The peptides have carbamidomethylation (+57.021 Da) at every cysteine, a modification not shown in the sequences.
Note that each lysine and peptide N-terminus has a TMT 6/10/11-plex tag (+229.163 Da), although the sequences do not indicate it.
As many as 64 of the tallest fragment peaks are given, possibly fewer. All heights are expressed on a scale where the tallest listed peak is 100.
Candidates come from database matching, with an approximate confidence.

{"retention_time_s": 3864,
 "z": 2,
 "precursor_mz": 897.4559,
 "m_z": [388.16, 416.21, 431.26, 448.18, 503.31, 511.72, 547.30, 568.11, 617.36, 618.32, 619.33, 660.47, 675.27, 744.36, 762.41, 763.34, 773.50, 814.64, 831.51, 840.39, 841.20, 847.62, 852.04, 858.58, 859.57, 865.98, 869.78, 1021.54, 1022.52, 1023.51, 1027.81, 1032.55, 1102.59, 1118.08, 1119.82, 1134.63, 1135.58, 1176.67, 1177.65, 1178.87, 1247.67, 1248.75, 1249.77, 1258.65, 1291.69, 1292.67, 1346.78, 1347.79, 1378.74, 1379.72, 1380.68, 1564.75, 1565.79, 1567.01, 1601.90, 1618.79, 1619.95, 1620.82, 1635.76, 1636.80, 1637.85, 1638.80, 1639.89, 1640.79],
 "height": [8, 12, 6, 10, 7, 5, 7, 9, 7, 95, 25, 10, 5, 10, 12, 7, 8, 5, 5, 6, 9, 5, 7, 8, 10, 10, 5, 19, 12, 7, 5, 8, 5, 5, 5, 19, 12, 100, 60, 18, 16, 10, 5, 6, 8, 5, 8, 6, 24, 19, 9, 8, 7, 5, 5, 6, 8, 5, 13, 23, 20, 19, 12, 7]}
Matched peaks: 448.18 = y4 | 547.30 = y5 +V | 660.47 = y6 +I | 773.50 = y7 +L | 1032.55 = y9 +MQ | 1176.67 = y11 +GS | 1291.69 = y12 +D | 1378.74 = y13 +S | 416.21 = b1 +W | 503.31 = b2 +S | 618.32 = b3 +D | 675.27 = b4 +G | 762.41 = b5 +S | 1021.54 = b7 +MQ | 1134.63 = b8 +L | 1247.67 = b9 +I | 1346.78 = b10 +V | 1619.95 = b13 +GSE | 431.26 = y4-17 | 1102.59 = y10-17 | 744.36 = b5-18 | 1601.90 = b13-18 | 388.16 = a1 | 619.33 = b3 M+1 | 763.34 = b5 M+1 | 1022.52 = b7 M+1 | 1135.58 = b8 M+1 | 1177.65 = y11 M+1 | 1248.75 = b9 M+1 | 1292.67 = y12 M+1 | 1347.79 = b10 M+1 | 1379.72 = y13 M+1 | 1620.82 = b13 M+1
Likeliest peptide: WSDGSMQLIVGSER (confidence 99%)
Molecular formula: C74[13C]4H125N20[15N]O25S
Calculated mass: 1792.8981 Da
Cleavages seen: 10 of 13
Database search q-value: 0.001
Protein match: RNA polymerase-associated protein LEO1 (PECAL_1P22980, A0A8J2S8N7)
Residues: 225-238
Neutral mass: 1792.897 Da
Residues whose order the peaks leave open: M6-Q7, G11-E13

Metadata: The biological material was derived from Pelagomonas calceolata. Recorded for this sample: strain: CCMP1756; material: cells; medium: Aquil synthetic seawater; mixed conditions: iron replete, deplete and resupply at high and low light, day and night, plus pooled reference; fraction: 10. Digestion was done with trypsin. Spectra were acquired by CID fragmentation; the instrument was LTQ Orbitrap Velos. Fragments were measured at unit resolution, so match them within 0.5 m/z.